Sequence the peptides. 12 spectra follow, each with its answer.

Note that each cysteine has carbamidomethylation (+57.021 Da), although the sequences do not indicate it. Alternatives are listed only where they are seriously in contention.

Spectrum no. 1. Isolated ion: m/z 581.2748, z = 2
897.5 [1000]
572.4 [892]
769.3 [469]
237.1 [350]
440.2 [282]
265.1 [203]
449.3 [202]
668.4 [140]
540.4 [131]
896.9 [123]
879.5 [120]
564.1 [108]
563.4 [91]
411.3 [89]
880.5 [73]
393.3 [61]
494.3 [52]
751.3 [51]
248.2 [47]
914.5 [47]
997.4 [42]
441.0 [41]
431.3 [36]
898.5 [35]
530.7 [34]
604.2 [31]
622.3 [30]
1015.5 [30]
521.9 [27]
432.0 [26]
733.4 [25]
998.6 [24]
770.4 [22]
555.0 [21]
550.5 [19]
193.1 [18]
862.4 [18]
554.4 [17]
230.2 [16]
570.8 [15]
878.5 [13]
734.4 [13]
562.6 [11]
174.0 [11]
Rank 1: TYQTQEYTK
Posterior probability: 99%
Modifications: none | Precursor mass error: +0.1 ppm | Share of listed intensity explained: 86% | Backbone bonds with an ion: 8 of 8 | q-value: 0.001
Identified fragments:
248.2 y2
411.3 y3
540.4 y4
668.4 y5
769.3 y6
897.5 y7
449.3 y7++
530.7 y8++
265.1 b2
494.3 b4
622.3 b5
751.3 b6
914.5 b7
1015.5 b8
230.2 y2-H2O
879.5 y7-H2O
440.2 y7-H2O++
521.9 y8-H2O++
604.2 b5-H2O
733.4 b6-H2O
997.4 b8-H2O
237.1 a2
572.4 parent-H2O++
770.4 y6 isotope
898.5 y7 isotope

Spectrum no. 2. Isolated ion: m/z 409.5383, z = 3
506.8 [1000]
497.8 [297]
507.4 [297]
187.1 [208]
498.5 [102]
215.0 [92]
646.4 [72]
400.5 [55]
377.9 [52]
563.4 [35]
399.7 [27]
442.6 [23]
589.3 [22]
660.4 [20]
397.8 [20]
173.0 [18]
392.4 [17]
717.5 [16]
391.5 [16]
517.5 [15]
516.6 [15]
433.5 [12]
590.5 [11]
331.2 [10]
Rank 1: TIEEVHQEGGK
Posterior probability: 90%
Modifications: none | Precursor mass error: -0.7 ppm | Share of listed intensity explained: 70% | Backbone bonds with an ion: 4 of 10 | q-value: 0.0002
Identified fragments:
377.9 y7++
442.6 y8++
506.8 y9++
563.4 y10++
215.0 b2
497.8 y9-H2O++
187.1 a2 or y2-NH3

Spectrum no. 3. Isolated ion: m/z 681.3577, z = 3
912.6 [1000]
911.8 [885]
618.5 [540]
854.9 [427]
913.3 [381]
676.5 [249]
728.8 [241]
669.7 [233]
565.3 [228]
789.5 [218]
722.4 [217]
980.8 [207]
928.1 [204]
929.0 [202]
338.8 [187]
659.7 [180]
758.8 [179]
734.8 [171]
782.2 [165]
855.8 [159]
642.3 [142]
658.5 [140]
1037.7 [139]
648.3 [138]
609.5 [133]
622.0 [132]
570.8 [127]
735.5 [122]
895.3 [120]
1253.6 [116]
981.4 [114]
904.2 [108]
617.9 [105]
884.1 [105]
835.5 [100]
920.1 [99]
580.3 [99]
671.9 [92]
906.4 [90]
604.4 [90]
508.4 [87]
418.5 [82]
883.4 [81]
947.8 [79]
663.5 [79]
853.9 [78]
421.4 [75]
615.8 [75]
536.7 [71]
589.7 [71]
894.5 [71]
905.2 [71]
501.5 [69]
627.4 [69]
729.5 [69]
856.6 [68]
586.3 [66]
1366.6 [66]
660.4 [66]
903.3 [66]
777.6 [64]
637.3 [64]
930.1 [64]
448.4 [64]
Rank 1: SVFSDTYLGPSVLPAGYIR
Posterior probability: 99%
Modifications: none | Precursor mass error: -0.4 ppm | Share of listed intensity explained: 26% | Backbone bonds with an ion: 9 of 18 | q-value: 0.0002
Identified fragments:
508.4 y4
676.5 y6
338.8 y6++
789.5 y7
536.7 y10++
565.3 y11++
622.0 y12++
854.9 y16++
421.4 b4
637.3 b6
1253.6 b12
627.4 b12++
1366.6 b13
895.3 b8-H2O
618.5 b12-H2O++

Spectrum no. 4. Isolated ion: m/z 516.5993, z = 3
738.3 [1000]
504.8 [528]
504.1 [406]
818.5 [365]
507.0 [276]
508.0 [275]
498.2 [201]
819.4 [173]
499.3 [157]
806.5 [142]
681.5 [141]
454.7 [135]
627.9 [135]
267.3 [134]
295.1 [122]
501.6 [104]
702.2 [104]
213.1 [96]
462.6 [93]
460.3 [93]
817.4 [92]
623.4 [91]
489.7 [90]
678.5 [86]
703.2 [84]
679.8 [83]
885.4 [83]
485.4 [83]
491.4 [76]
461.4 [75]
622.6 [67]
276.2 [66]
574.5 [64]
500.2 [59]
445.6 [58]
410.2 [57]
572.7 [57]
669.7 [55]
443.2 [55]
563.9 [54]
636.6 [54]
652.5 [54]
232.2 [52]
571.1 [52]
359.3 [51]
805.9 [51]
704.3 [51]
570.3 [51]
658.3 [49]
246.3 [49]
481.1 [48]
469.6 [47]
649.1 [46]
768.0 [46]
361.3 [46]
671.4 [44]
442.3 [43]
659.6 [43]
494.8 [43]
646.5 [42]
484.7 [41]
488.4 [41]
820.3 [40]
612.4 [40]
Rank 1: AATPSQIVSAMSQTR
Posterior probability: 90%
Modifications: none | Precursor mass error: -0.8 ppm | Share of listed intensity explained: 6% | Backbone bonds with an ion: 2 of 14 | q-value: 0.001
Identified fragments:
276.2 y2
491.4 y4
410.2 b5-H2O
627.9 b13-H2O++
678.5 b14-H2O++

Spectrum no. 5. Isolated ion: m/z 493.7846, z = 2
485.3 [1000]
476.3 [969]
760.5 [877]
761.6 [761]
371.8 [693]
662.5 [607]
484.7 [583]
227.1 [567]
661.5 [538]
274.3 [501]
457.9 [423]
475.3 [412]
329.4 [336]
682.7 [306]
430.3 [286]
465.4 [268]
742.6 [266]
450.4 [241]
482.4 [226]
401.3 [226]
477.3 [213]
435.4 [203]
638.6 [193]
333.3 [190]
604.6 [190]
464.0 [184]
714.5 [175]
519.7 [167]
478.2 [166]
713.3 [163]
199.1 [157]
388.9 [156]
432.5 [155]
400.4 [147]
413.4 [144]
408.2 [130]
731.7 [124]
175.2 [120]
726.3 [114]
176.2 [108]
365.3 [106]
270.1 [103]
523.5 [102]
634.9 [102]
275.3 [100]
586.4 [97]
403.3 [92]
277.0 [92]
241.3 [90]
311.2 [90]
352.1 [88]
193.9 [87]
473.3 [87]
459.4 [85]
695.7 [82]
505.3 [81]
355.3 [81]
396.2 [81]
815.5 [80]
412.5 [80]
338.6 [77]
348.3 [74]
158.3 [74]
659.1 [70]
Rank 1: LLVGTNDVR
Posterior probability: 99%
Modifications: none | Precursor mass error: -1.0 ppm | Share of listed intensity explained: 22% | Backbone bonds with an ion: 5 of 8 | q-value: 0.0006
Identified fragments:
175.2 y1
274.3 y2
604.6 y5
661.5 y6
760.5 y7
227.1 b2
158.3 y1-NH3
484.7 parent-H2O++

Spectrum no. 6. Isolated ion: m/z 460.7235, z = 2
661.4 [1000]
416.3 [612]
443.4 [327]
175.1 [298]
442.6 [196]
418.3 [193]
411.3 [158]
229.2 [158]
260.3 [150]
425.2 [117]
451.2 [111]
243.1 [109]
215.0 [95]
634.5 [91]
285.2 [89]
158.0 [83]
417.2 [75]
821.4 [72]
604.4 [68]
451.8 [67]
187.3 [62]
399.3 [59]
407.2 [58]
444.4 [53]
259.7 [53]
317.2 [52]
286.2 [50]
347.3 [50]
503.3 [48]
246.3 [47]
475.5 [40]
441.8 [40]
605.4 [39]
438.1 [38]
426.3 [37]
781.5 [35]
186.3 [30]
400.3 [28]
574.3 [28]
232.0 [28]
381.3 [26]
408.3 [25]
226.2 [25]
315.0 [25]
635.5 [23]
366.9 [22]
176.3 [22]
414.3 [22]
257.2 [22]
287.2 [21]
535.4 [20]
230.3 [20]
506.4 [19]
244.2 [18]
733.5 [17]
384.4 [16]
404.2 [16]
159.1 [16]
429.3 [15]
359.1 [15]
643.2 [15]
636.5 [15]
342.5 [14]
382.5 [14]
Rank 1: VCGWATAR
Posterior probability: 99%
Modifications: only the fixed ones | Precursor mass error: -1.1 ppm | Share of listed intensity explained: 45% | Backbone bonds with an ion: 7 of 7 | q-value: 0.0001
Identified fragments:
175.1 y1
246.3 y2
347.3 y3
418.3 y4
604.4 y5
661.4 y6
821.4 y7
411.3 y7++
260.3 b2
317.2 b3
503.3 b4
574.3 b5
229.2 y2-NH3
243.1 b2-NH3

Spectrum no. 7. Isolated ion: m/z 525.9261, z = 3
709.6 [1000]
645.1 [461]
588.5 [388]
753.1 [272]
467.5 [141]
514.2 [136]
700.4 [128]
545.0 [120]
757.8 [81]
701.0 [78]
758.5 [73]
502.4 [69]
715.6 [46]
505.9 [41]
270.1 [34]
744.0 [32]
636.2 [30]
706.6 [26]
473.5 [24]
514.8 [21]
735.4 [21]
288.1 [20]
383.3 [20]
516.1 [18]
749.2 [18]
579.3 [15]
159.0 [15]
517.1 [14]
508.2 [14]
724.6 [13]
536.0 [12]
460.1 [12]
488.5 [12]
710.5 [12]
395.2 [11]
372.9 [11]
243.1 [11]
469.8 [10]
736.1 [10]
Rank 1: ASELSGLEDKHFDK
Posterior probability: 99%
Modifications: none | Precursor mass error: -0.7 ppm | Share of listed intensity explained: 74% | Backbone bonds with an ion: 6 of 13 | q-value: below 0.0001
Identified fragments:
545.0 y9++
588.5 y10++
645.1 y11++
709.6 y12++
473.5 y12+++
753.1 y13++
502.4 y13+++
715.6 b13++
700.4 y12-H2O++
744.0 y13-H2O++
270.1 b3-H2O

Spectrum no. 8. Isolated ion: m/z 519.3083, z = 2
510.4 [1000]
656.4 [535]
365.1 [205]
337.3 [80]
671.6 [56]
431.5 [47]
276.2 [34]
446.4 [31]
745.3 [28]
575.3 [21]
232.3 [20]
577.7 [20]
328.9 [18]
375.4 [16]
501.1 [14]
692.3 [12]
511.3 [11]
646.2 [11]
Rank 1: QPGVPLAVTR
Posterior probability: 90%
Modifications: none | Precursor mass error: -0.8 ppm | Share of listed intensity explained: 85% | Backbone bonds with an ion: 4 of 9 | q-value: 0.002
Identified fragments:
276.2 y2
375.4 y3
446.4 y4
656.4 y6
365.1 b4-NH3
575.3 b6-NH3
510.4 parent-H2O++

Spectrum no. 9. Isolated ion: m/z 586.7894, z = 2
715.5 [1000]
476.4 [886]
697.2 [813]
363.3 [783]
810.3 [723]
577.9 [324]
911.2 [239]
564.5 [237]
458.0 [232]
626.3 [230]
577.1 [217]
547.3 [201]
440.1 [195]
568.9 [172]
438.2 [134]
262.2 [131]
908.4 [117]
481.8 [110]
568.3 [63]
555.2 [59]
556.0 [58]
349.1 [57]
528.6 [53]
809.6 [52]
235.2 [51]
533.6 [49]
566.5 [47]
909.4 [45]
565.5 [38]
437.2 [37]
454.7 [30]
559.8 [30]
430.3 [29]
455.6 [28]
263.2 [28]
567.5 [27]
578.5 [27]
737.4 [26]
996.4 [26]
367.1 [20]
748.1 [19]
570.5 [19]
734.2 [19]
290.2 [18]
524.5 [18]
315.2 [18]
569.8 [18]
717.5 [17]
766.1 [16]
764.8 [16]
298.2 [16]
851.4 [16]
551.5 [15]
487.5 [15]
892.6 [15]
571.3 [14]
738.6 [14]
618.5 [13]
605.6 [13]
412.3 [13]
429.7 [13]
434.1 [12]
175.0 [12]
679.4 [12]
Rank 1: (-17.03)-QVSCPAALTSR
Posterior probability: 99%
Modifications: cyclisation to pyroglutamate on the N-terminus | Precursor mass error: -1.1 ppm | Share of listed intensity explained: 76% | Backbone bonds with an ion: 8 of 10 | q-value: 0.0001
Identified fragments:
262.2 y2
363.3 y3
476.4 y4
547.3 y5
715.5 y7
438.2 y8++
481.8 y9++
458.0 b4
555.2 b5
626.3 b6
697.2 b7
810.3 b8
911.2 b9
440.1 b4-H2O
577.9 parent-H2O++

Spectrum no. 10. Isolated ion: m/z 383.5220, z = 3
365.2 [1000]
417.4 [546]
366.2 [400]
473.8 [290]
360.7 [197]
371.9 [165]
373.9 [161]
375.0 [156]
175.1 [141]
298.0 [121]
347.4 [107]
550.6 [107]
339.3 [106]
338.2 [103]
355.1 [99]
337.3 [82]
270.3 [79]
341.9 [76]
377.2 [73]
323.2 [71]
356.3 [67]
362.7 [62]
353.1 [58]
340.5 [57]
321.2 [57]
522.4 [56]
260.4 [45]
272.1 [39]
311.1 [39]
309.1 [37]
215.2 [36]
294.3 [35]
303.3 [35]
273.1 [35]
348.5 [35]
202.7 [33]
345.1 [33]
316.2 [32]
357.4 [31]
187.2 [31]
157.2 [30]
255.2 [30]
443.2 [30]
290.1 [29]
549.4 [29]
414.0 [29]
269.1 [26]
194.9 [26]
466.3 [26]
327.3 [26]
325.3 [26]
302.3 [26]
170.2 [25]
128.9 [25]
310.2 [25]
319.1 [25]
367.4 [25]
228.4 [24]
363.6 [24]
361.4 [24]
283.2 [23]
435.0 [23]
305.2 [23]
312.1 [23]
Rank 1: DSILTHCFR
Posterior probability: 98%
Modifications: only the fixed ones | Precursor mass error: -0.2 ppm | Share of listed intensity explained: 23% | Backbone bonds with an ion: 4 of 8 | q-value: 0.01
Identified fragments:
175.1 y1
360.7 y5++
417.4 y6++
473.8 y7++
298.0 b3-H2O

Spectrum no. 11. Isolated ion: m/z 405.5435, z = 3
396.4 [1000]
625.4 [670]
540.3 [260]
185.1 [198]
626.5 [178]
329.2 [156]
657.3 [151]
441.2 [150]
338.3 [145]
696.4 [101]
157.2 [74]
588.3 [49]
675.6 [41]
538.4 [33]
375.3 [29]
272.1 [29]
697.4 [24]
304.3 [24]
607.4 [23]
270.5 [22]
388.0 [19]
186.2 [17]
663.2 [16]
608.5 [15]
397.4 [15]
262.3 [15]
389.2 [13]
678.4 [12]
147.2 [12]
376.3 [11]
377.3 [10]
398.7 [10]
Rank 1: HGVFVPSADGTK
Posterior probability: 90%
Modifications: none | Precursor mass error: -0.4 ppm | Share of listed intensity explained: 26% | Backbone bonds with an ion: 2 of 11 | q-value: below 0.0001
Identified fragments:
675.6 y7
338.3 y7++
441.2 b4
540.3 b5
657.3 y7-H2O
329.2 y7-H2O++

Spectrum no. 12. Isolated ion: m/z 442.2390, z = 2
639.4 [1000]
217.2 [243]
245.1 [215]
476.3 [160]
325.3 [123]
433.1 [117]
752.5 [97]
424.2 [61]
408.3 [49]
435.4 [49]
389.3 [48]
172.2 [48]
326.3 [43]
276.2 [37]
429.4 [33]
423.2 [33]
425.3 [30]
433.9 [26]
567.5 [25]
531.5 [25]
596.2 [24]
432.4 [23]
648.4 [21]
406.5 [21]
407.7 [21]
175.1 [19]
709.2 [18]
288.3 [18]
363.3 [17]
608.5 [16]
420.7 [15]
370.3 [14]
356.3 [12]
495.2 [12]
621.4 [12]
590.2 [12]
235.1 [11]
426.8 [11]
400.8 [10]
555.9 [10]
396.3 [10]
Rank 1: MLYSLTR
Posterior probability: 99%
Modifications: none | Precursor mass error: +0.1 ppm | Share of listed intensity explained: 71% | Backbone bonds with an ion: 5 of 6 | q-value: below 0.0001
Identified fragments:
276.2 y2
389.3 y3
476.3 y4
639.4 y5
752.5 y6
245.1 b2
408.3 b3
495.2 b4
217.2 a2
433.1 parent-H2O++

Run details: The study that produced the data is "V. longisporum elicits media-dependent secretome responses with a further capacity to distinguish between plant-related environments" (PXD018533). Source organism: Verticillium longisporum. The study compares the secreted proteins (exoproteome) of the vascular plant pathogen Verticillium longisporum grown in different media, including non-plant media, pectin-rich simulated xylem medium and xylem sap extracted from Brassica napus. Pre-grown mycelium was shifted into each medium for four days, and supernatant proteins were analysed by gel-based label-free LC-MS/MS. The sample: strain: Vl43; material: culture supernatant (exoproteome); medium: simulated xylem medium; time: 4 days in test medium after 4 days pre-culture. Enzyme: trypsin. These are CID spectra acquired on LTQ Orbitrap Velos. Low-resolution MS/MS; allow 0.5 m/z on fragment masses.